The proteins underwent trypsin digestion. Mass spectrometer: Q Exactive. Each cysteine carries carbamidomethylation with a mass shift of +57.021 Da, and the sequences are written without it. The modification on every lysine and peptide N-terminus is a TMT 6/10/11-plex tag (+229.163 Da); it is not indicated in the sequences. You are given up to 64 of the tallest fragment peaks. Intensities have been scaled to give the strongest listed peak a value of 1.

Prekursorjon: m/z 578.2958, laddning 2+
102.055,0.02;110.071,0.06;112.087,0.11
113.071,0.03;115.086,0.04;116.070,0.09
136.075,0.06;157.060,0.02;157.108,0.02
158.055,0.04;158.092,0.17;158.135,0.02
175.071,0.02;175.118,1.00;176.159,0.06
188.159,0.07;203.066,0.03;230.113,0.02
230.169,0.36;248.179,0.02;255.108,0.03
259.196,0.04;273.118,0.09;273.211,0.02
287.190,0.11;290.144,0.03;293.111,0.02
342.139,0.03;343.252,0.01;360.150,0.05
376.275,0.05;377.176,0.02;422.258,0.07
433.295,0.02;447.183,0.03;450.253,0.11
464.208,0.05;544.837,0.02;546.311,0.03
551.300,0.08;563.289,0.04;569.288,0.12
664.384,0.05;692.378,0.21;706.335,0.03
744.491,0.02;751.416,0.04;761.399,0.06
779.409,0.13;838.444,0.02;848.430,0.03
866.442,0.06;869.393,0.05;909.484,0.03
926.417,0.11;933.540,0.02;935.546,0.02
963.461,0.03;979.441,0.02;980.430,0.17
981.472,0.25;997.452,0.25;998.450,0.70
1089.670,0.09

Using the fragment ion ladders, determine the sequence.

For precursor m/z 578.2958 and charge 2+: neutral mass 1154.577 Da.

From the C-terminus, the y series, with water plus one proton (19.018) as its origin:
y1 175.118: +156.100 = R
y2 290.144: +115.026 = D
y3 377.176: +87.032 = S
y4 464.208: +87.032 = S
y6 706.335: +242.127 = a gap that could be E + L/I
y7 869.393: +163.058 = Y
Between the last y ion and the whole peptide (MH+): 286.19 = G with the terminal +229.16

b ladder as read from the N-terminus, with a proton (1.007) as the base:
b1 287.190: +286.183 = G with the terminal +229.16
b2 450.253: +163.063 = Y
b4 692.378: +242.125 = a gap that could be E + L/I
b5 779.409: +87.031 = S
b6 866.442: +87.033 = S
b7 981.472: +115.030 = D
MH+ minus water minus the last b ion: 156.10 = R

What the steps support is GY<242.125>SSDR; they leave the rest open.

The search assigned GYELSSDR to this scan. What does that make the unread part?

EL weighs 242.127, for the gap of 242.125.
Its calculated mass is 1154.577 Da, and the precursor gives 1154.577.

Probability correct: 99%
Explained peaks:
102.06 immonium E
112.09 immonium R-NH3
136.08 immonium Y
157.06 int SS-H2O
157.11 y(1)-H2O
158.09 y(1)-NH3
175.07 int SS
175.12 y(1)
203.07 int SD
230.17 tag ion
259.20 a(1)
273.12 y(2)-NH3
287.19 b(1)
290.14 y(2)
293.11 int YE
360.15 y(3)-NH3
377.18 y(3)
422.26 a(2)
447.18 y(4)-NH3
450.25 b(2)
464.21 y(4)
551.30 a(3)
569.29 parent-H2O^2
664.38 a(4)
692.38 b(4)
706.34 y(6)
751.42 a(5)
761.40 b(5)-H2O
779.41 b(5)
838.44 a(6)
848.43 b(6)-H2O
866.44 b(6)
869.39 y(7)
963.46 b(7)-H2O
981.47 b(7)